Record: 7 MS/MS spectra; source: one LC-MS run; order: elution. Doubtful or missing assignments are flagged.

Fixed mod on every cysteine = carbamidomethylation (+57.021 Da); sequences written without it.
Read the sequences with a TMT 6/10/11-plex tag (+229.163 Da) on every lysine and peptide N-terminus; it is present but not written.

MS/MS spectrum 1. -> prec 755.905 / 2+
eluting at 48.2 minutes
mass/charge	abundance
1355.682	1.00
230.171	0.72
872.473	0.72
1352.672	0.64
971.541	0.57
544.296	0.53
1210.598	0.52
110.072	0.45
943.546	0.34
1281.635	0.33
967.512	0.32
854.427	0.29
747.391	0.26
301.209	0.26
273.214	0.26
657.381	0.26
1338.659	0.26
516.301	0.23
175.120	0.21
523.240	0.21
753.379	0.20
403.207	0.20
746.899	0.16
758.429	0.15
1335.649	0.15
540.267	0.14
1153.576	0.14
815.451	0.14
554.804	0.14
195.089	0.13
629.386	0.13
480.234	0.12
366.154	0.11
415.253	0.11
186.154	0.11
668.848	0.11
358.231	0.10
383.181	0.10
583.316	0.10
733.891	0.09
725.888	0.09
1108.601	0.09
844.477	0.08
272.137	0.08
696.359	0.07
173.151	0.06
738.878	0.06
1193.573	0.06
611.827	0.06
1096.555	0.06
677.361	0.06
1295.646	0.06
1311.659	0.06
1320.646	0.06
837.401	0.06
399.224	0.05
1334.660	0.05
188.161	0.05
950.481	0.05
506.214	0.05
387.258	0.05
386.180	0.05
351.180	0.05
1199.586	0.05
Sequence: AGGEITGGVHGGNR [99%]
Cleavages seen: 13 of 13
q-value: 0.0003
Stretches of unproven order: none
Peak annotations:
- 175.120: y1
- 403.207: y4
- 540.267: y5
- 696.359: y7
- 753.379: y8
- 854.427: y9
- 967.512: y10
- 1096.555: y11
- 1153.576: y12
- 1210.598: y13
- 301.209: b1
- 358.231: b2
- 415.253: b3
- 544.296: b4
- 657.381: b5
- 758.429: b6
- 815.451: b7
- 872.473: b8
- 971.541: b9
- 1108.601: b10
- 554.804: b10²⁺
- 583.316: b11²⁺
- 611.827: b12²⁺
- 668.848: b13²⁺
- 272.137: y2-NH3
- 386.180: y4-NH3
- 523.240: y5-NH3
- 837.401: y9-NH3
- 950.481: y10-NH3
- 1193.573: y13-NH3
- 273.214: a1
- 387.258: a3
- 516.301: a4
- 629.386: a5
- 844.477: a8
- 943.546: a9
- 746.899: precursor-H2O²⁺
- 747.391: precursor-NH3²⁺
- 195.089: int(HG)
- 351.180: int(GGVH)
- 366.154: int(HGGN)
- 110.072: Imm-H
- 230.171: whole tag

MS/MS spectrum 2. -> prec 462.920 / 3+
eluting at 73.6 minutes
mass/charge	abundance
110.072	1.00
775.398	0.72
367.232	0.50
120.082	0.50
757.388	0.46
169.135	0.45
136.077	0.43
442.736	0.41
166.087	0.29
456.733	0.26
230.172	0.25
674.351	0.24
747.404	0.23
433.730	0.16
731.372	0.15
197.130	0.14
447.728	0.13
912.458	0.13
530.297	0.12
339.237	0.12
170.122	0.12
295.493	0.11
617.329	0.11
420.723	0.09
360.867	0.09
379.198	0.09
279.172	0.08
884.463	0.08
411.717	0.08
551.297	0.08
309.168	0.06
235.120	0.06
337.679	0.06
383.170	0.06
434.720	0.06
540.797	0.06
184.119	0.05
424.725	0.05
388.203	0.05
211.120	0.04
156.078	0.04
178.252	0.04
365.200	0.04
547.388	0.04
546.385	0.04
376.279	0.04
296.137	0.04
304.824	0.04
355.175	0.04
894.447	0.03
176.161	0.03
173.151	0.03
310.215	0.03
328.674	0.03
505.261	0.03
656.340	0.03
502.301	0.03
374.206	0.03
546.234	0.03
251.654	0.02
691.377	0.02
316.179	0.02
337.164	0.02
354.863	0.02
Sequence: HYSGTHPVLF [99%]
Cleavages seen: 9 of 9
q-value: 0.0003
Stretches of unproven order: none
Peak annotations:
- 166.087: y1
- 279.172: y2
- 367.232: b1
- 184.119: b1²⁺
- 530.297: b2
- 617.329: b3
- 309.168: b3²⁺
- 674.351: b4
- 337.679: b4²⁺
- 775.398: b5
- 388.203: b5²⁺
- 912.458: b6
- 456.733: b6²⁺
- 505.261: b7²⁺
- 656.340: b4-H2O
- 328.674: b4-H2O²⁺
- 757.388: b5-H2O
- 379.198: b5-H2O²⁺
- 894.447: b6-H2O
- 447.728: b6-H2O²⁺
- 339.237: a1
- 502.301: a2
- 747.404: a5
- 884.463: a6
- 169.135: int(PV-CO)
- 197.130: int(PV)
- 235.120: int(HP)
- 296.137: int(GTH)
- 310.215: int(PVL)
- 383.170: int(SGTH)
- 110.072: Imm-H
- 120.082: Imm-F
- 136.077: Imm-Y
- 230.172: whole tag

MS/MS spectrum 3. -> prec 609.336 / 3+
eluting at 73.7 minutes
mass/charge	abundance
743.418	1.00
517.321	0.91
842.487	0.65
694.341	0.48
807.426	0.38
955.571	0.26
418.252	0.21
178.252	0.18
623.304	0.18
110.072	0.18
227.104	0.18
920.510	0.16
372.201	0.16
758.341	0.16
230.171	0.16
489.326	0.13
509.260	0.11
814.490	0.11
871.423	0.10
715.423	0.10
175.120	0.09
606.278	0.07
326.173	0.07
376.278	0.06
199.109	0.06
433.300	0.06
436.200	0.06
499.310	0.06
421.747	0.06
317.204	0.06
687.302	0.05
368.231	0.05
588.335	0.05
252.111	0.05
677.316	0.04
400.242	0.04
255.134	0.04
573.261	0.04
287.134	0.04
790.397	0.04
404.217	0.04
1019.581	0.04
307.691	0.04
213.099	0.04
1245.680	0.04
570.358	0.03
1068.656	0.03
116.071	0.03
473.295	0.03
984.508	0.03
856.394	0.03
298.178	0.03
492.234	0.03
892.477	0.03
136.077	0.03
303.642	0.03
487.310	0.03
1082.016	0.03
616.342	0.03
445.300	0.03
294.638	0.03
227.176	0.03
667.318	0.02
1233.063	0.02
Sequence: STVPEVIIANHGGM(+15.99)R [99%]
Cleavages seen: 11 of 14
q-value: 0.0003
Stretches of unproven order: P4-E5, G12-M14
Peak annotations:
- 175.120: y1
- 436.200: y4
- 573.261: y5
- 287.134: y5²⁺
- 687.302: y6
- 758.341: y7
- 871.423: y8
- 984.508: y9
- 317.204: b1
- 418.252: b2
- 517.321: b3
- 743.418: b5
- 842.487: b6
- 955.571: b7
- 1068.656: b8
- 372.201: y4-CH4SO
- 509.260: y5-CH4SO
- 255.134: y5-CH4SO²⁺
- 623.304: y6-CH4SO
- 694.341: y7-CH4SO
- 807.426: y8-CH4SO
- 920.510: y9-CH4SO
- 1019.581: y10-CH4SO
- 1245.680: y12-CH4SO
- 400.242: b2-H2O
- 499.310: b3-H2O
- 489.326: a3
- 715.423: a5
- 814.490: a6
- 199.109: int(PE-CO)
- 227.104: int(PE)
- 227.176: int(II)
- 252.111: int(NH)
- 298.178: int(TVP)
- 326.173: int(VPE)
- 110.072: Imm-H
- 230.171: whole tag

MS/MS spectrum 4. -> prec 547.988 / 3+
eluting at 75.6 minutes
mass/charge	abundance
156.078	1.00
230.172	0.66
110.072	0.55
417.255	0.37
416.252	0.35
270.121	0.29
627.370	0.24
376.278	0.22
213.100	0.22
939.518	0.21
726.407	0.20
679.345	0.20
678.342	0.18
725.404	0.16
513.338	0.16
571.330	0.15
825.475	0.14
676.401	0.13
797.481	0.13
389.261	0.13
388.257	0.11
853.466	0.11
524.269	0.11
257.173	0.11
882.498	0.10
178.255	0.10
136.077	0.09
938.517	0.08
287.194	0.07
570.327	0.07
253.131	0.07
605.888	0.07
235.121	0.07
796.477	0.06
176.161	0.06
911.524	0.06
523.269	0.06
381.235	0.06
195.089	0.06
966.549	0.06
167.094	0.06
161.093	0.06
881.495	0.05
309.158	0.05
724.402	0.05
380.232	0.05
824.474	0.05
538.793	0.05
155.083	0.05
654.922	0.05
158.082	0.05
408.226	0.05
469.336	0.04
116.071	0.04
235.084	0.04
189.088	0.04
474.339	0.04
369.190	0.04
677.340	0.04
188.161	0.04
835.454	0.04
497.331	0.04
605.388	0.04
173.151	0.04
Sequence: GP(+15.99)INPELYHK [45%]; alternatively GPINP(+15.99)ELYHK [10%]
Peak annotations (first sequence):
- 376.278: y1
- 513.338: y2
- 257.173: y2²⁺
- 676.401: y3
- 287.194: b1
- 627.370: b4
- 853.466: b6
- 966.549: b7
- 835.454: b6-H2O
- 825.475: a6
- 110.072: Imm-H
- 136.077: Imm-Y
- 230.172: whole tag

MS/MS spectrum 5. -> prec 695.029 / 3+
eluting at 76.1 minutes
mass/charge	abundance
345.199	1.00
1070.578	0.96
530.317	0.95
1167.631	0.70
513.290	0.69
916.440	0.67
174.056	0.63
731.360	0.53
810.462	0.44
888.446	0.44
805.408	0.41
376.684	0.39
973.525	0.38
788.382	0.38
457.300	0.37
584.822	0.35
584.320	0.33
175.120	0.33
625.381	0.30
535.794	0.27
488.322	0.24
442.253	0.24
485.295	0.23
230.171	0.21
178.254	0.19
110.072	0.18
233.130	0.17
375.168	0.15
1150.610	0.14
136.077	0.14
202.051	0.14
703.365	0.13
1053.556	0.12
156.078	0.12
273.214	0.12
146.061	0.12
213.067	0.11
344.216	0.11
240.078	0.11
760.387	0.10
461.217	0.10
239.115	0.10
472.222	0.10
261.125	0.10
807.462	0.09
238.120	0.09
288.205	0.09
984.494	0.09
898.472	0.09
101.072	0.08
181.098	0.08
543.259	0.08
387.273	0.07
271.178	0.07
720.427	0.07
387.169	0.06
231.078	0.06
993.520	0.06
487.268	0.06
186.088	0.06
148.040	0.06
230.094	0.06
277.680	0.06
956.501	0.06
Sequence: DPAW(+31.99)GQPPYNAHTVLR [90%]
Cleavages seen: 14 of 15
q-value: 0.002
Stretches of unproven order: N10-A11
Peak annotations:
- 175.120: y1
- 288.205: y2
- 387.273: y3
- 488.322: y4
- 625.381: y5
- 810.462: y7
- 973.525: y8
- 487.268: y8²⁺
- 1070.578: y9
- 535.794: y9²⁺
- 1167.631: y10
- 584.320: y10²⁺
- 345.199: b1
- 442.253: b2
- 513.290: b3
- 731.360: b4
- 788.382: b5
- 916.440: b6
- 271.178: y2-NH3
- 956.501: y8-NH3
- 1053.556: y9-NH3
- 1150.610: y10-NH3
- 485.295: a3
- 703.365: a4
- 760.387: a5
- 888.446: a6
- 186.088: int(GQ)
- 233.130: int(PY-CO)
- 239.115: int(HT)
- 261.125: int(PY)
- 375.168: int(PYN)
- 387.169: int(PAW(+31.99))
- 472.222: int(PPYN)
- 543.259: int(PPYNA)
- 101.072: Imm-Q
- 110.072: Imm-H
- 136.077: Imm-Y
- 230.171: whole tag
- 584.822: y10²⁺ 13C

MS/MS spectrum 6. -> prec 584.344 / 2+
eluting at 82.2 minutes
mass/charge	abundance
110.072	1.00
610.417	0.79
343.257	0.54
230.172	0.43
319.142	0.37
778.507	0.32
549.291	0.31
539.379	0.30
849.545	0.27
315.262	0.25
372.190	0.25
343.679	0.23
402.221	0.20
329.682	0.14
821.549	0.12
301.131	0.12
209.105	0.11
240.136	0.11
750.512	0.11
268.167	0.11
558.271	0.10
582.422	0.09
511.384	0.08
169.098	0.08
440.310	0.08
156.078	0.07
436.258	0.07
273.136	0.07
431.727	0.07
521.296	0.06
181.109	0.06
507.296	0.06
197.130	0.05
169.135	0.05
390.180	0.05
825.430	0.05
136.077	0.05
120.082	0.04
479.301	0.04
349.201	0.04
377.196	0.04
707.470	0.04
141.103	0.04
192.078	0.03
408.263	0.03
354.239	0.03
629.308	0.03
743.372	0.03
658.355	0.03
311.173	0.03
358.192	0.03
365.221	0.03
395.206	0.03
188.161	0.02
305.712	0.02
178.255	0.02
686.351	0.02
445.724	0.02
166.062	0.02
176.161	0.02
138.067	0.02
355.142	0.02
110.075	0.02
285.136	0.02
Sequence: LPVAPAAHY [99%]
Cleavages seen: 7 of 8
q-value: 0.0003
Stretches of unproven order: H8-Y9
Peak annotations:
- 319.142: y2
- 390.180: y3
- 558.271: y5
- 629.308: y6
- 825.430: y8
- 343.257: b1
- 440.310: b2
- 539.379: b3
- 610.417: b4
- 707.470: b5
- 778.507: b6
- 849.545: b7
- 301.131: y2-H2O
- 315.262: a1
- 511.384: a3
- 582.422: a4
- 750.512: a6
- 821.549: a7
- 141.103: int(AP-CO)
- 169.098: int(AP)
- 169.135: int(PV-CO)
- 181.109: int(AH-CO)
- 197.130: int(PV)
- 209.105: int(AH)
- 240.136: int(APA)
- 268.167: int(PVA)
- 311.173: int(APAA)
- 365.221: int(PVAP)
- 377.196: int(PAAH)
- 436.258: int(PVAPA)
- 507.296: int(PVAPAA)
- 110.072: Imm-H
- 136.077: Imm-Y
- 230.172: whole tag

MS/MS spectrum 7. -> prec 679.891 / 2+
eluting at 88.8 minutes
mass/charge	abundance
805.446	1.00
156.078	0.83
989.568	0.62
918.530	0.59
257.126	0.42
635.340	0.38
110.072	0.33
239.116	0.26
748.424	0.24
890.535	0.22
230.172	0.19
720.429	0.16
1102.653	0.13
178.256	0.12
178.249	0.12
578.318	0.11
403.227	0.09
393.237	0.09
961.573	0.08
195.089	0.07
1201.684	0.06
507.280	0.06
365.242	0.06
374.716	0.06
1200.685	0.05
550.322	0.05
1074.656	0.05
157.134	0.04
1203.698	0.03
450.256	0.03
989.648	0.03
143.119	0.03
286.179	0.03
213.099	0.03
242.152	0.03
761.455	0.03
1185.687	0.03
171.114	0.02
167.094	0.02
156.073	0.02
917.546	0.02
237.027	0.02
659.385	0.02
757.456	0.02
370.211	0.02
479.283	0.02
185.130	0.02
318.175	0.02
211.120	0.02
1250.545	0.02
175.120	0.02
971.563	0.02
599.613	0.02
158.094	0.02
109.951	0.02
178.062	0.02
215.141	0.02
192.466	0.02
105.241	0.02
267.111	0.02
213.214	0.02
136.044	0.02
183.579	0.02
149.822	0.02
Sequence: YGGAGLGLAITH [99%]
Cleavages seen: 11 of 11
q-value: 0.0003
Stretches of unproven order: none
Peak annotations:
- 156.078: y1
- 257.126: y2
- 370.211: y3
- 393.237: b1
- 450.256: b2
- 507.280: b3
- 578.318: b4
- 635.340: b5
- 748.424: b6
- 805.446: b7
- 918.530: b8
- 989.568: b9
- 1102.653: b10
- 1203.698: b11
- 239.116: y2-H2O
- 971.563: b9-H2O
- 1185.687: b11-H2O
- 365.242: a1
- 479.283: a3
- 550.322: a4
- 720.429: a6
- 890.535: a8
- 961.573: a9
- 1074.656: a10
- 143.119: int(GL-CO)
- 157.134: int(LA-CO)
- 171.114: int(GL)
- 185.130: int(LA)
- 215.141: int(IT)
- 242.152: int(AGL)
- 286.179: int(AIT)
- 110.072: Imm-H
- 230.172: whole tag

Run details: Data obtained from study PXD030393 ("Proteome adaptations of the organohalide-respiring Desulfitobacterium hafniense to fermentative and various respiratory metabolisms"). Organism(s): Desulfitobacterium hafniense DCB-2. Conditions of this sample: strain: DCB-2; material: cells; extract: OFF-Gel peptide fraction; fraction: 10. Digest: trypsin. Tandem mass spectra were obtained on Orbitrap Fusion Lumos by means of HCD fragmentation.